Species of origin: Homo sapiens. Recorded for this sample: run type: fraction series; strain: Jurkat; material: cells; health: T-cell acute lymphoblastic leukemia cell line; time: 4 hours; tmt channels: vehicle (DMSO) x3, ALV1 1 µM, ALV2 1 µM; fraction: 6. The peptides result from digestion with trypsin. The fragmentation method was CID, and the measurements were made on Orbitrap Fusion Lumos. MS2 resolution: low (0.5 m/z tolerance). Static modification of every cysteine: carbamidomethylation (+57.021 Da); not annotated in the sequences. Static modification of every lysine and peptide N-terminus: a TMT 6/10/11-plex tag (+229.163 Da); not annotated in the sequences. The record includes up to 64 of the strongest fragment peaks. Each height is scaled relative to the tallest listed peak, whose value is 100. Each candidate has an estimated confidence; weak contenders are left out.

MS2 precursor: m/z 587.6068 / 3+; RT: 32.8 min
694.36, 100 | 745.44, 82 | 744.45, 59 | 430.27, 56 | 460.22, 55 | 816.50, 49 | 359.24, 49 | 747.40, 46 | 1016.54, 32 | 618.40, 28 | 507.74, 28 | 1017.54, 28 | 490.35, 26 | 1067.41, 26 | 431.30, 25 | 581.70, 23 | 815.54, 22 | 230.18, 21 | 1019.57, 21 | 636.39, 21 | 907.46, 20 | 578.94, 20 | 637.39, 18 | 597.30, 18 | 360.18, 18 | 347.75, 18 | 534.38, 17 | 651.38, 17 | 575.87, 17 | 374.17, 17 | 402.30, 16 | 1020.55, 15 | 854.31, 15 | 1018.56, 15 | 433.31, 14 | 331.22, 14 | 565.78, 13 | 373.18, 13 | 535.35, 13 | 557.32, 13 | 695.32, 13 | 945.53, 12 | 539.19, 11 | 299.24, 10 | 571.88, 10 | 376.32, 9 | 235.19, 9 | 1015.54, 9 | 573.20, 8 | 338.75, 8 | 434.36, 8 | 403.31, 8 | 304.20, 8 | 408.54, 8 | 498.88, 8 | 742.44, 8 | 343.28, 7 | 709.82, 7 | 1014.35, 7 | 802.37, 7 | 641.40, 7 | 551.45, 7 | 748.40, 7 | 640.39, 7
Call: LFQECCPHSTD[-18.0106]R - 65%; LFQECCPHST[-18.0106]DR - 20%
Species: Homo sapiens
Peak assignments (best match):
694.36, 100 (y6) | 745.44, 82 (b10 2+) | 744.45, 59 (n/a) | 430.27, 56 (n/a) | 460.22, 55 (y4) | 816.50, 49 (n/a) | 359.24, 49 (n/a) | 747.40, 46 (b4) | 1016.54, 32 (n/a) | 618.40, 28 (b3) | 507.74, 28 (y8 2+) | 1017.54, 28 (n/a) | 490.35, 26 (b2) | 1067.41, 26 (b6) | 431.30, 25 (n/a) | 581.70, 23 (p-H2O 3+) | 815.54, 22 (n/a) | 230.18, 21 (n/a) | 1019.57, 21 (n/a) | 636.39, 21 (y10 2+) | 907.46, 20 (b5) | 578.94, 20 (n/a) | 637.39, 18 (n/a) | 597.30, 18 (y5) | 360.18, 18 (n/a) | 347.75, 18 (y6 2+) | 534.38, 17 (b6 2+) | 651.38, 17 (b8 2+) | 575.87, 17 (n/a) | 374.17, 17 (n/a) | 402.30, 16 (n/a) | 1020.55, 15 (n/a) | 854.31, 15 (y7) | 1018.56, 15 (n/a) | 433.31, 14 (n/a) | 331.22, 14 (n/a) | 565.78, 13 (n/a) | 373.18, 13 (y3) | 535.35, 13 (n/a) | 557.32, 13 (n/a) | 695.32, 13 (y6 13C) | 945.53, 12 (n/a) | 539.19, 11 (n/a) | 299.24, 10 (y5 2+) | 571.88, 10 (n/a) | 376.32, 9 (n/a) | 235.19, 9 (n/a) | 1015.54, 9 (n/a) | 573.20, 8 (n/a) | 338.75, 8 (n/a) | 434.36, 8 (n/a) | 403.31, 8 (n/a) | 304.20, 8 (n/a) | 408.54, 8 (n/a) | 498.88, 8 (y8-H2O 2+) | 742.44, 8 (n/a) | 343.28, 7 (b1) | 709.82, 7 (y11 2+) | 1014.35, 7 (y8) | 802.37, 7 (n/a) | 641.40, 7 (n/a) | 551.45, 7 (n/a) | 748.40, 7 (b4 13C) | 640.39, 7 (n/a)